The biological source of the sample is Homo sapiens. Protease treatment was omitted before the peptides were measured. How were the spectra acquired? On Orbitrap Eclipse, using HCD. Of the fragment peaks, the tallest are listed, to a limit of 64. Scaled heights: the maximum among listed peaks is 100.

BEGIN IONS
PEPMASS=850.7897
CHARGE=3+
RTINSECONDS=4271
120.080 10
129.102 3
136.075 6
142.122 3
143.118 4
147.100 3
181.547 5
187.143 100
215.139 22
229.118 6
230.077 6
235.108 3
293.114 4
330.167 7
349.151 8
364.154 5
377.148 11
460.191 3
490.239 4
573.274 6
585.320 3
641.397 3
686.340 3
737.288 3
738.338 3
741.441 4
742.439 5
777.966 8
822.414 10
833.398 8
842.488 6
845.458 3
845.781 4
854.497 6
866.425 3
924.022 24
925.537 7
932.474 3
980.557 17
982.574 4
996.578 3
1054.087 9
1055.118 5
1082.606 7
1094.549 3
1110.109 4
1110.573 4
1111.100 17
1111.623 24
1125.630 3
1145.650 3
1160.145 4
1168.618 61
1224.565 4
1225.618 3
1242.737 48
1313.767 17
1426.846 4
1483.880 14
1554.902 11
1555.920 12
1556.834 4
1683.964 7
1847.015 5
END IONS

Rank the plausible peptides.
TLDGGFIYEAGLAPYKLRPVAAEV
ID confidence: high
Other candidates: n/a

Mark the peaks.
187.143 a2
1168.618 y22(2+)
1242.737 y11
924.022 y17(2+)
215.139 b2
1313.767 y12
1111.100 y21(2+)
980.557 y18(2+)
1483.880 y14
1554.902 y15
377.148 internal DGGF
120.080 imm F
1054.087 y19(2+)
777.966 y15(2+)
330.167 b3
1683.964 y16
1082.606 y20(2+)
854.497 y8
842.488 y16(2+)
230.077 internal DGG
136.075 imm Y
573.274 b6-H2O
229.118 y2-H2O
364.154 internal YEA
742.439 y14(2+)
1847.015 y17
1426.846 y13
293.114 internal YE
1145.650 y10
585.320 y6
686.340 b7-H2O

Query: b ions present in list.
b2 and b3.

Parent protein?
Lactotransferrin (LTF, P02788), residues 77 to 100.

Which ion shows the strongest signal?
m/z 187.143 corresponds to a2, i.e. the first 2 residues (TL), charge 1+, minus CO.